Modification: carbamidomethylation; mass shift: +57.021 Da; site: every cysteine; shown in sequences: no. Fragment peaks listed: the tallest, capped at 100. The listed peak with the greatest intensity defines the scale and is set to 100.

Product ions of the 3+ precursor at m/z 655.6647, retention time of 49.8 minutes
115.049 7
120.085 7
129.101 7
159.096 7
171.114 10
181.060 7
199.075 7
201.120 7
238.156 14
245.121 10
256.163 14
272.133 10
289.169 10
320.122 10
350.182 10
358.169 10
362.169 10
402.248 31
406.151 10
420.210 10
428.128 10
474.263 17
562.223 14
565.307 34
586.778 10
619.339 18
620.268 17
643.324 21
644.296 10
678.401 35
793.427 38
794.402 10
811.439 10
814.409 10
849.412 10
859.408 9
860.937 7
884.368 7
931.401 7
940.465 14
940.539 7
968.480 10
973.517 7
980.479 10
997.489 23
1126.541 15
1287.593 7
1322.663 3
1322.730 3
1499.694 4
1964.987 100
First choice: DENRKPVEGFDIYLGGR
Certainty: 90%
Chemical formula: C86H133N25O28
Explained intensity: 50%
Bond coverage: 7 of 16
Observed mass: 1963.972 Da
Order not shown by the fragments: D1-K5, P6-V7, G9-F10, L14-R17
Fragment ions:
- 272.133: y3-NH3
- 320.122: int GFD
- 362.169: b6-NH3^2
- 402.248: y4
- 565.307: y5
- 586.778: b10^2
- 643.324: b5
- 644.296: b11^2
- 678.401: y6
- 793.427: y7
- 968.480: b8
- 980.479: y9-NH3
- 1126.541: y10
- 1287.593: b11
- 1322.663: y12
- 1964.987: precursor

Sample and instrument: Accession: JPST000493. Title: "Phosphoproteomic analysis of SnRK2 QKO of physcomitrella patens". Sample conditions: organism: Physcomitrella patens. Peptides were produced with trypsin as the protease. MS instrument: TripleTOF 5600.